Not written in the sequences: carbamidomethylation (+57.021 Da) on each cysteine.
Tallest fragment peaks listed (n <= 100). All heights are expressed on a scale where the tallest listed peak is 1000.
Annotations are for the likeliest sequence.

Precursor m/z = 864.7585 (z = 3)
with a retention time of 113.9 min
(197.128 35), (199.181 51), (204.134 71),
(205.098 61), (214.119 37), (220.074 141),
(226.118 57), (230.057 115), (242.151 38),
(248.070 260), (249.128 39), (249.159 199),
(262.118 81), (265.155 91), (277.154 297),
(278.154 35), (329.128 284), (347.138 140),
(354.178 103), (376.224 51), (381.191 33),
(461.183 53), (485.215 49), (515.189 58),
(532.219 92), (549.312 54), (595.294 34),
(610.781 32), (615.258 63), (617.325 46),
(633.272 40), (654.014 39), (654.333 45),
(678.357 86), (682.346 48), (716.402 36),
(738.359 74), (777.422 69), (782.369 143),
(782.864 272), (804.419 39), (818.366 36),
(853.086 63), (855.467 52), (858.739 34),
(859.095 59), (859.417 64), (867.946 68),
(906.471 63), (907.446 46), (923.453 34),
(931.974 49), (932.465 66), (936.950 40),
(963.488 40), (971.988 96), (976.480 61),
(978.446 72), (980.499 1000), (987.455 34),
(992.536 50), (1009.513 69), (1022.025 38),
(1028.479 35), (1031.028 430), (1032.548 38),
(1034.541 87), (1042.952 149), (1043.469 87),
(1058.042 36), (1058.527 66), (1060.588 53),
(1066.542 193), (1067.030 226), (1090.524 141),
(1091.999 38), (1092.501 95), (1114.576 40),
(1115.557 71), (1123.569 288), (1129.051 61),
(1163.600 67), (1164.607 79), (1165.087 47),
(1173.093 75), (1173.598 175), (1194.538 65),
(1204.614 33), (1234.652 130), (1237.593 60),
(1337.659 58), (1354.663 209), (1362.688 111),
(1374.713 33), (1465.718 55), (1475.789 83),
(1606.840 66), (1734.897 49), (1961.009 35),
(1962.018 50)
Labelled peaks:
  549.312 y4
  678.357 y5
  777.422 y6
  906.471 y7
  1163.600 y9
  1234.652 y10
  1362.688 y11
  1475.789 y12
  1606.840 y13
  1734.897 y14
  867.946 y14²⁺
  931.974 y15²⁺
  980.499 y16²⁺
  1031.028 y17²⁺
  1066.542 y18²⁺
  1123.569 y19²⁺
  1173.093 y20²⁺
  248.070 b2
  347.138 b3
  461.183 b4
  532.219 b5
  633.272 b6
  859.417 y14-NH3²⁺
  923.453 y15-NH3²⁺
  971.988 y16-NH3²⁺
  1022.025 y17-H2O²⁺
  1058.042 y18-NH3²⁺
  1114.576 y19-H2O²⁺
  1164.607 y20-NH3²⁺
  230.057 b2-H2O
  329.128 b3-H2O
  515.189 b5-NH3
  615.258 b6-H2O
  220.074 a2
  858.739 precursor-H2O³⁺
  859.095 precursor-NH3³⁺
  214.119 int VN
  226.118 int PQ
  242.151 int LQ
  262.118 int NF
  354.178 int PQQ
  485.215 int PQQM
  1173.598 y20²⁺+i
Plausible peptides:
1) CSVNATPQQMLQAEKEVENFLR - good
PTMs: only the fixed ones; Chemical formula: C109H178N32O37S2; Theoretical neutral mass: 2591.2472 Da; Matched intensity: 55%; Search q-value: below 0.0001; Observed mass: 2591.254 Da; Residues whose order the peaks leave open: C1-S2, E14-K15, N19-R22

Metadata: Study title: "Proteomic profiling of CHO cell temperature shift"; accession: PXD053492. Organism: Cricetulus griseus. Experimental condition: strain: CHO-K1 (monoclonal antibody producing); material: cells; medium: SFM-II; treatment: temperature shift to 31 °C. Proteolysis: trypsin. Note that the data were acquired on Orbitrap Eclipse with HCD fragmentation.